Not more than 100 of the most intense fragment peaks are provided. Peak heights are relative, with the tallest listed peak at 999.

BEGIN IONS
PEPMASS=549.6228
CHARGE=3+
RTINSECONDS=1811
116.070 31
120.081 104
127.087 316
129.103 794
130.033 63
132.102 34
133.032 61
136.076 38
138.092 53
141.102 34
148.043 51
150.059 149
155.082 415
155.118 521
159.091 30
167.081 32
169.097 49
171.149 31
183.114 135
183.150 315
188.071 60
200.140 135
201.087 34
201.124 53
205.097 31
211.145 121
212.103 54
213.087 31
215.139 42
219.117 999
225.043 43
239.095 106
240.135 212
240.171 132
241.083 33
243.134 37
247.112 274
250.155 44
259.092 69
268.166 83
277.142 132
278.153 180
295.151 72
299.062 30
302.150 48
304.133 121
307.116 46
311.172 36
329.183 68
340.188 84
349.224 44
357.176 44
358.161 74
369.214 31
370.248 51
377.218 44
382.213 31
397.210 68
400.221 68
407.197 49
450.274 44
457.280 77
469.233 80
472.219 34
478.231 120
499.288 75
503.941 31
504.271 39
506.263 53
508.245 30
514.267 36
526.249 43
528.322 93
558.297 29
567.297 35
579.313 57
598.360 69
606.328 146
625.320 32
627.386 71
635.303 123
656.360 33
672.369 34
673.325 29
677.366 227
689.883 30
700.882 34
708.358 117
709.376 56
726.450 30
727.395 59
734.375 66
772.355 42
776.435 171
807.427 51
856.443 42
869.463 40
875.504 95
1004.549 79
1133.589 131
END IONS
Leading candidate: M(+15.99)VGPIEEVVAKAEKM (firm, 99%)
PTMs: oxidation on M1
Molecular formula: C71H123N17O23S2
Calculated mass: 1645.8419 Da
Precursor mass error: +2.8 ppm
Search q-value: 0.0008
Organism: Nitrospira moscoviensis
Measured neutral mass: 1645.847 Da
Peptide ends: one end was not made by the enzyme
Order not shown by the fragments: M1-V2, P4-I5
Labelled peaks: 150.06 y1, 183.11 b2-64, 219.12 a2, 240.14 b3-64, 247.11 b2, 268.17 int(GPI), 278.15 y2, 295.15 y5-17^2+, 304.13 b3, 311.17 int(KAE-18), 329.18 int(KAE), 340.19 int(PIE), 358.16 int(EEV), 370.25 int(VAKA), 397.21 int(GPIE), 400.22 int(AKAE), 407.20 y3, 450.27 b5-64, 457.28 int(KAEK), 469.23 int(PIEE), 478.23 y4, 514.27 b5, 558.30 y10-18^2+, 567.30 y10^2+, 579.31 b6-64, 606.33 y5, 672.37 y12^2+, 677.37 y6, 700.88 y13^2+, 708.36 b7-64, 772.36 b7, 776.44 y7, 807.43 b8-64, 875.50 y8, 1004.55 y9, 1133.59 y10

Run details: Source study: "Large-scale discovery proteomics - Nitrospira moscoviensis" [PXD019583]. organism=Nitrospira moscoviensis. Experimental condition: strain: M-1; genome: NZ_CP011801.1; material: cells; medium: NOB mineral salts medium with nitrite; setting: membrane bioreactor, steady state; extract: membrane protein fraction (DDM solubilised). The digesting enzyme was chymotrypsin. The mass spectrometer used for acquisition was Q Exactive.